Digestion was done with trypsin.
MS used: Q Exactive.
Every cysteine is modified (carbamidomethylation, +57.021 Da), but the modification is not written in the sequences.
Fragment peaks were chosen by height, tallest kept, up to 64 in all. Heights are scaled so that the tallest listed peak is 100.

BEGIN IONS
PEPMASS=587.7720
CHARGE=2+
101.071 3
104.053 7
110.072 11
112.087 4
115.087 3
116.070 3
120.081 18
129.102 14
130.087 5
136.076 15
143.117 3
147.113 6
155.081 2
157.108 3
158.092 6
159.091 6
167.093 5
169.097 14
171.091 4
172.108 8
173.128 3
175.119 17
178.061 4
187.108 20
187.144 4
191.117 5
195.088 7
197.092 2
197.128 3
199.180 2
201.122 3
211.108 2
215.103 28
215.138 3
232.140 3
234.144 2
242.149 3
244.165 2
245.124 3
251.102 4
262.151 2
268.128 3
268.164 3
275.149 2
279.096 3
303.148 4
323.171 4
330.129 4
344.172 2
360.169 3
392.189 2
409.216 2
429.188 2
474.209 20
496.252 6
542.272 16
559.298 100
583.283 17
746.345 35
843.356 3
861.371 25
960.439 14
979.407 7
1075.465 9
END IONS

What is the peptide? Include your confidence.
VDVDYSSFSR
Probability: 99%

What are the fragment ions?
175.119 y1
262.151 y2
409.216 y3
496.252 y4
583.283 y5
746.345 y6
861.371 y7
960.439 y8
1075.465 y9
215.103 b2
157.108 y1-H2O
158.092 y1-NH3
245.124 y2-NH3
392.189 y3-NH3
843.356 y7-H2O
197.092 b2-H2O
187.108 a2
251.102 internal YS
279.096 internal DY
330.129 internal DVD
112.087 Imm-R-NH3
120.081 Imm-F
136.076 Imm-Y

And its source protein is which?
7alpha-cephem-methoxylase P8 chain related protein (NCU00847, Q7SD92), residues 69 to 78.

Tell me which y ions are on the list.
y1, y2, y3, y4, y5, y6, y7, y8 and y9.